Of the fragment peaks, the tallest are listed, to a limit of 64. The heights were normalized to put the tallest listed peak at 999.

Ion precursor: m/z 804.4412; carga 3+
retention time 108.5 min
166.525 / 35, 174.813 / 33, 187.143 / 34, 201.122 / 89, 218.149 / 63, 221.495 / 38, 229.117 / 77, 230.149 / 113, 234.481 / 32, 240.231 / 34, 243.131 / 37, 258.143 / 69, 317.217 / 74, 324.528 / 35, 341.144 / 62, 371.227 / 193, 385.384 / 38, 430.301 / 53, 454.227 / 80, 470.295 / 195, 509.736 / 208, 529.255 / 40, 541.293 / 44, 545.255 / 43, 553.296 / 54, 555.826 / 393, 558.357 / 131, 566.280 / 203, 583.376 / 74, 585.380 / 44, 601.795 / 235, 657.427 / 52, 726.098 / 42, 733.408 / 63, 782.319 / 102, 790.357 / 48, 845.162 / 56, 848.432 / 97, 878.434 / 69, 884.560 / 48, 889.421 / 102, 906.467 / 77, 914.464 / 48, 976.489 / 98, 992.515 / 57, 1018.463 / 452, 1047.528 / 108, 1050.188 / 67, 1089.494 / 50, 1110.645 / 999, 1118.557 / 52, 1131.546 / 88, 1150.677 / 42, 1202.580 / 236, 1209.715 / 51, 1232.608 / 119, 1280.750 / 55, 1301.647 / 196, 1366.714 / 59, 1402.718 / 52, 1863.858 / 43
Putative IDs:
  STDGSKDVVEIAVPENLVGAILGK - probable
Modified residues: none | Elemental formula: C105H179N27O37 | Theoretical neutral mass: 2410.2955 Da | Error: +2.6 ppm | Explained intensity: 62% | From protein: RNA-binding protein Nova-1 (NOVA1, P51513) | Location: 416-439 | Neutral mass: 2410.302 Da | Residues the ladder does not order: S1-V8, P14-E15, N16-L17, G19-A20, L22-K24
Fragment matches:
166.525 / 35 <?>, 174.813 / 33 <?>, 187.143 / 34 <?>, 201.122 / 89 <VE-CO internal>, 218.149 / 63 <?>, 221.495 / 38 <?>, 229.117 / 77 <VE internal>, 230.149 / 113 <?>, 234.481 / 32 <?>, 240.231 / 34 <?>, 243.131 / 37 <EI internal>, 258.143 / 69 <?>, 317.217 / 74 <y3+>, 324.528 / 35 <?>, 341.144 / 62 <PEN internal>, 371.227 / 193 <?>, 385.384 / 38 <?>, 430.301 / 53 <y4+>, 454.227 / 80 <PENL internal>, 470.295 / 195 <?>, 509.736 / 208 <b10++>, 529.255 / 40 <?>, 541.293 / 44 <?>, 545.255 / 43 <?>, 553.296 / 54 <PENLV internal>, 555.826 / 393 <y11++>, 558.357 / 131 <y6+>, 566.280 / 203 <b11++>, 583.376 / 74 <?>, 585.380 / 44 <?>, 601.795 / 235 <b12++>, 657.427 / 52 <y7+>, 726.098 / 42 <?>, 733.408 / 63 <?>, 782.319 / 102 <?>, 790.357 / 48 <b8+>, 845.162 / 56 <?>, 848.432 / 97 <?>, 878.434 / 69 <?>, 884.560 / 48 <y9+>, 889.421 / 102 <b9+>, 906.467 / 77 <?>, 914.464 / 48 <?>, 976.489 / 98 <?>, 992.515 / 57 <?>, 1018.463 / 452 <b10+>, 1047.528 / 108 <?>, 1050.188 / 67 <?>, 1089.494 / 50 <?>, 1110.645 / 999 <y11+>, 1118.557 / 52 <?>, 1131.546 / 88 <b11+>, 1150.677 / 42 <?>, 1202.580 / 236 <b12+>, 1209.715 / 51 <y12+>, 1232.608 / 119 <?>, 1280.750 / 55 <y13+>, 1301.647 / 196 <b13+>, 1366.714 / 59 <?>, 1402.718 / 52 <?>, 1863.858 / 43 <?>

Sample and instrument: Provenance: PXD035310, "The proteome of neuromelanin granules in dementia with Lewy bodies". The specimen is from Homo sapiens. The peptides come from proteins digested with trypsin. Tandem mass spectra were obtained on Orbitrap Fusion Lumos by means of HCD fragmentation.